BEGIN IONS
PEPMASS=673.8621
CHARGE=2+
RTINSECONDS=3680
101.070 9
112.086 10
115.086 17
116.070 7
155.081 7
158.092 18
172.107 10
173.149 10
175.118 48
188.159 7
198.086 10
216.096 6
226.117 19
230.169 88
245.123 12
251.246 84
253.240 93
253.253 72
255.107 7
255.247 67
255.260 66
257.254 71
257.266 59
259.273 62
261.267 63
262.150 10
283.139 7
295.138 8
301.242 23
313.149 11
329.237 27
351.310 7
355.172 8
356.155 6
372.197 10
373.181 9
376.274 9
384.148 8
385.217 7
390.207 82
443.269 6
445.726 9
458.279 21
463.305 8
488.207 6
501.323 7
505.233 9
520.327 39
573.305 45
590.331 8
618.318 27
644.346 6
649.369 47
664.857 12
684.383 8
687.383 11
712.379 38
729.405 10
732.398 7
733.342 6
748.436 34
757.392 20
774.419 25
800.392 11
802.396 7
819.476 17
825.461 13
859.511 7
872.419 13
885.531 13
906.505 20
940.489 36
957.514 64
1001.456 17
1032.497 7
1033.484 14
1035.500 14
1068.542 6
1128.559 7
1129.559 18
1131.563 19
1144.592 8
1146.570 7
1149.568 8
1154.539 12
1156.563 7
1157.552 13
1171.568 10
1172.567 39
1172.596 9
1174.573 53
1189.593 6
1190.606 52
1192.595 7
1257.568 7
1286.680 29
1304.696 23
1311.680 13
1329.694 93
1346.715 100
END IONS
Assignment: [TMT6plex]-VEDRLDQSR [high]
Molecular formula: C52[13C]4H96N17[15N]O20; Matched intensity: 35%; Stretches of unproven order: none
Peak identities: y1 175.12; y2 262.15; y3 390.21; y4 505.23; y5 618.32; y6 774.42; b1 329.24; b2 458.28; b3 573.31; b4 729.41; b6 957.51; b8 1172.60; y1-NH3 158.09; y2-NH3 245.12; y3-H2O 372.20; y3-NH3 373.18; y4-NH3 488.21; y6-NH3 757.39; y7-NH3 872.42; y8-NH3 1001.46; b4-NH3 712.38; b5-NH3 825.46; b6-NH3 940.49; b7-NH3 1068.54; a1 301.24; prec-H2O++ 664.86; prec 1346.72; internal-DRL 385.22; imm Q 101.07; imm R-NH3 112.09; tag ion 230.17

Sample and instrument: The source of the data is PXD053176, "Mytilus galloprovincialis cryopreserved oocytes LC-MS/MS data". Material from Mytilus galloprovincialis was analysed. Sample details: material: oocytes; multiplexed conditions: seawater control, DMSO 1.5 M, ethylene glycol 1.5 M, each cryoprotectant with flash freezing or monitored slow freezing; fraction: 1. enzyme=trypsin. Data acquired on LTQ Orbitrap Elite.